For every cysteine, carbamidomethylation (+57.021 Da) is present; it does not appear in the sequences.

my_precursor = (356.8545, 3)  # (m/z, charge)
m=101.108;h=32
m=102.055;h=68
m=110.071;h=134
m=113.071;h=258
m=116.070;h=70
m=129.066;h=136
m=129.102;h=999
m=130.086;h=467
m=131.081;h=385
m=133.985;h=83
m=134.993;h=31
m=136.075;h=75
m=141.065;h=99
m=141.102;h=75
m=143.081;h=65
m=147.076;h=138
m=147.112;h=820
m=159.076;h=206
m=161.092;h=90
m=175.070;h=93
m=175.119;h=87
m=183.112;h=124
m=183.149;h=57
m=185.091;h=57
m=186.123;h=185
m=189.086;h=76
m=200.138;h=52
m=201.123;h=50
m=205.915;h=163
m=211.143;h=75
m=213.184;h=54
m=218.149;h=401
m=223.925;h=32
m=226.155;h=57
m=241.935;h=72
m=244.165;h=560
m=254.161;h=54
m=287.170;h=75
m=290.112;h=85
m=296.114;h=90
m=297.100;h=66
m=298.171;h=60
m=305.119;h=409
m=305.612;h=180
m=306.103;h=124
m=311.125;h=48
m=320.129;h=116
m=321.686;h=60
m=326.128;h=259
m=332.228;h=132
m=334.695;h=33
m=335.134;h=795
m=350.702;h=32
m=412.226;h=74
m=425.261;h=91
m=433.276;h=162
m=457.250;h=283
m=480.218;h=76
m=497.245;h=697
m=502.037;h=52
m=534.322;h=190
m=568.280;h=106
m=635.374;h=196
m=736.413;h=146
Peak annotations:
mz,ion
147.11,y1
332.23,y3
433.28,y4
534.32,y5
635.37,y6
736.41,y7
412.23,y8++
159.08,b2
129.10,y1-H2O
130.09,y1-NH3
141.07,b2-H2O
131.08,a2
287.17,int(TGK)
101.11,immonium K
Possible peptides:
1. GTSSTTTTGKK	high
Theoretical neutral mass: 1067.5459 Da | Precursor error: -3.9 ppm | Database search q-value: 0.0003 | Protein's organism: Homo sapiens | Residues whose order the peaks leave open: G1-T2, G9-K10

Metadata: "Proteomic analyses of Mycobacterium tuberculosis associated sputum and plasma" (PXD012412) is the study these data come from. The study covers Mycobacterium tuberculosis and Homo sapiens. Proteins digested by filter-aided sample preparation (FASP) with trypsin; shotgun LC-MS/MS on an Ultimate 3000 nano-LC coupled to a Q Exactive mass spectrometer, data-dependent acquisition. The sample: material: blood plasma; extract: FASP tryptic digest. Protein cleavage by trypsin. Spectra were acquired by HCD fragmentation; the instrument was Q Exactive.